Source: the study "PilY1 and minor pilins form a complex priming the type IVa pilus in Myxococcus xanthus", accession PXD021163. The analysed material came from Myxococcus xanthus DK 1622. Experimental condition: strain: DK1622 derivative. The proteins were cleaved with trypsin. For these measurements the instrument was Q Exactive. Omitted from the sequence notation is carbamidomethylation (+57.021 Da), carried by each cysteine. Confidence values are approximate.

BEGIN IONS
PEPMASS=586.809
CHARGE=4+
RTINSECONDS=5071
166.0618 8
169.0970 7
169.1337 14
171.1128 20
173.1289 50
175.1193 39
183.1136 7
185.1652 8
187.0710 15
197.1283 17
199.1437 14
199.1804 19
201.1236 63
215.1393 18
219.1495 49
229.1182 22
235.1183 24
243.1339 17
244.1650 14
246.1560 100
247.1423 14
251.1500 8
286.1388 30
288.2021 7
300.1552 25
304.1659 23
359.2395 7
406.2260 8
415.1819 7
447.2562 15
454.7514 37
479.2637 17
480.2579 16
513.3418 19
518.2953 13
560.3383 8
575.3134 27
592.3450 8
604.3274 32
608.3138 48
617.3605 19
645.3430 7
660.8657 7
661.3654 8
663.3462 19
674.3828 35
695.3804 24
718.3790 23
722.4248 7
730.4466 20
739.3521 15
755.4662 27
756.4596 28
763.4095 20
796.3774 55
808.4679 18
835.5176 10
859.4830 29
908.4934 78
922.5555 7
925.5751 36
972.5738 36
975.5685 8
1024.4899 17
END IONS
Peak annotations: 175.1193 = y1 +R | 246.1560 = y2 +A | 575.3134 = y5 +TID | 674.3828 = y6 +V | 406.2260 = y7++ +H | 908.4934 = y8 +P | 454.7514 = y8++ | 604.3274 = y11++ +GEL | 660.8657 = y12++ +L | 718.3790 = y13++ +D | 479.2637 = y13+++ | 480.2579 = b5 | 608.3138 = b7 +AG | 739.3521 = b8 +M | 796.3774 = b9 +G | 1024.4899 = b11 +LD | 286.1388 = internal GLD | 300.1552 = internal LGE | 415.1819 = internal DLGE | 663.3462 = internal PHVTID | 661.3654 = y12++ isotope
Possible peptides:
#1 AHGTLAGMGLDLGELPHVTIDAR [99%]
PTMs: none
Calculated monoisotopic mass: 2343.2005 Da
Intensity explained: 44%
Cleavages seen: 13 of 22
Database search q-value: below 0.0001
Protein match: Chromosome segregation protein SMC (MXAN_5580, Q1D0V4)
Residues: 291-313
Neutral mass: 2343.207 Da
Residues the ladder does not order: A1-L5, A6-G7, G13-L15, T19-D21